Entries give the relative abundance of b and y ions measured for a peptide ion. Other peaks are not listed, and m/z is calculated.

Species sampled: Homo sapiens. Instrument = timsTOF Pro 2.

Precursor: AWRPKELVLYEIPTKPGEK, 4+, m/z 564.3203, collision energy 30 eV
258.124	32	b2
276.155	48	y2
378.716	52	y7++
384.711	43	b6++
414.225	49	b3
430.230	51	y4
435.258	38	y8++
441.253	53	b7++
490.787	31	b8++
499.779	61	y9++
547.329	41	b9++
558.325	54	y5
581.311	24	y10++
628.861	41	b10++
637.853	39	y11++
639.373	26	b5
659.372	41	y6
687.387	45	y12++
693.382	33	b11++
749.924	34	b12++
756.425	100	y7
768.415	35	b6
848.975	49	b14++
869.509	31	y8
881.499	17	b7
980.568	27	b8
998.552	45	y9
1093.652	21	b9
1161.615	28	y10
1385.758	29	b11

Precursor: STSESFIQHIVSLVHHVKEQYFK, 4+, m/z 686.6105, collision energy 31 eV
276.119	66	b3
294.181	92	y2
405.162	84	b4
457.245	98	y3
539.788	100	y8++
585.303	46	y4
608.317	90	y9++
639.262	100	b6
657.851	95	y10++
658.828	96	b12++
714.346	57	y5
715.370	37	b13++
752.346	59	b7
757.909	96	y12++
764.904	77	b14++
807.444	94	y13++
842.441	59	y6
863.986	43	y14++
932.515	83	y15++
941.509	66	y7
996.544	82	y16++
1017.464	46	b9
1053.086	53	y17++
1078.568	35	y8
1126.621	48	y18++
1130.548	65	b10
1215.627	16	y9
1314.695	67	y10

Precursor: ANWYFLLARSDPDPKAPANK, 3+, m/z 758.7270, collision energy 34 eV
261.156	27	y2
363.219	100	y7++
372.167	37	b3
429.246	33	y4
469.259	82	y9++
500.283	3	y5
535.230	41	b4
568.306	6	b9++
628.378	8	y6
648.339	36	y12++
669.336	45	b11++
682.298	25	b5
683.857	30	y13++
725.430	87	y7
740.399	63	y14++
795.382	9	b6
796.941	34	y15++
840.457	14	y8
870.476	53	y16++
908.466	27	b7
923.468	24	b16++
937.510	16	y9
952.007	67	y17++
971.994	23	b17++
1045.047	30	y18++
1102.068	36	y19++
1135.605	31	b9
1139.569	9	y11
1222.637	26	b10
1337.664	25	b11
1549.743	29	b13

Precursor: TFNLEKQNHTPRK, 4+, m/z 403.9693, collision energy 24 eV
400.267	100	y3
501.314	90	y4
569.310	63	y9++
607.302	87	b10++
625.852	96	y10++
682.873	69	y11++
861.446	70	b7
880.475	77	y7
1008.570	45	y8

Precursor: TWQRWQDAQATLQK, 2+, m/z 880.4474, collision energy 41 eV
388.255	62	y3
560.340	11	y5
758.373	40	b5
1001.459	100	b7
1072.496	65	b8
1271.592	67	b10

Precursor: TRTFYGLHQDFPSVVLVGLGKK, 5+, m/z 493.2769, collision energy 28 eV
500.332	64	y10++
502.335	70	y5
506.272	50	b4
552.783	9	b9++
601.403	52	y6
610.296	100	b10++
683.831	50	b11++
714.487	27	y7
775.873	48	b13++
813.556	36	y8
839.441	19	b7

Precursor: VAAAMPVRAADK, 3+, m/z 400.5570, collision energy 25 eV
378.722	62	y7++
444.228	3	b5
444.242	45	y8++
479.761	79	y9++
515.279	100	y10++
550.798	66	y11++
560.315	28	y5
659.383	20	y6
756.436	72	y7
887.477	23	y8
958.514	18	y9
1029.551	26	y10

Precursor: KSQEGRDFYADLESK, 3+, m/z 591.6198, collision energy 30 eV
234.145	53	y2
363.187	38	y3
473.235	9	b4
476.271	19	y4
556.262	41	b9++
591.298	30	y5
591.781	61	b10++
649.294	38	b11++
650.812	35	y11++
662.336	39	y6
715.333	29	y12++
770.357	49	b13++
813.873	30	b14++
822.879	100	y14++
825.399	34	y7
972.467	27	y8
1297.581	8	b11
1410.665	7	b12

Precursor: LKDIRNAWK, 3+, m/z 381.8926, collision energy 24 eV
357.213	93	b3
394.232	98	y6++
451.746	91	y7++
515.793	100	y8++
518.272	21	y4
674.373	88	y5
740.441	47	b6
787.457	67	y6
902.484	42	y7

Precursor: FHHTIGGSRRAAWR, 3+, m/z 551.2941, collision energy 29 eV
285.135	74	b2
361.198	65	y2
422.194	55	b3
503.272	75	y4
508.778	100	y9++
565.320	42	y10++
610.823	22	b11++
615.844	82	y11++
684.374	76	y12++
993.501	36	b9
1477.756	5	b13

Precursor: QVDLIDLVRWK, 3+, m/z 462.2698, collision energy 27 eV
408.740	56	y6++
465.282	57	y7++
489.293	39	y3
521.824	56	y8++
579.338	12	y9++
588.362	33	y4
619.848	100	b10++
701.446	42	y5
816.473	65	y6
929.557	64	y7